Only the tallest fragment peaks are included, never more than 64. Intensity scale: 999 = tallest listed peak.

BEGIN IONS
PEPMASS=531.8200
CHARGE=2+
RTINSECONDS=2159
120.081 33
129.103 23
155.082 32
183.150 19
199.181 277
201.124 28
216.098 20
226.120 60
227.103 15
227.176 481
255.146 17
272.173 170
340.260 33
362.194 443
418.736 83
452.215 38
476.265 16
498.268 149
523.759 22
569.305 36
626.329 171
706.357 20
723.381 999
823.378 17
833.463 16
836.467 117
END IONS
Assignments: 272.173 is y2+ +PR | 498.268 is y4+ +PE | 569.305 is y5+ +A | 626.329 is y6+ +G | 723.381 is y7+ +P | 362.194 is y7++ | 836.467 is y8+ +L | 418.736 is y8++ | 227.176 is b2+ +LL | 340.260 is b3+ +L | 255.146 is y2-NH3+ | 706.357 is y7-NH3+ | 199.181 is a2+ | 155.082 is int(PG) | 226.120 is int(PGA) | 227.103 is int(PE) | 452.215 is int(PGAPE)
Call: LLLPGAPEPR
Match confidence: 99%
Calculated monoisotopic mass: 1061.6233 Da
Matched intensity: 94%
Bonds covered: 6 of 9
Taxon: Homo sapiens
Order not shown by the fragments: P7-E8, P9-R10

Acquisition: The sample comes from Homo sapiens. How were the ions fragmented? By HCD.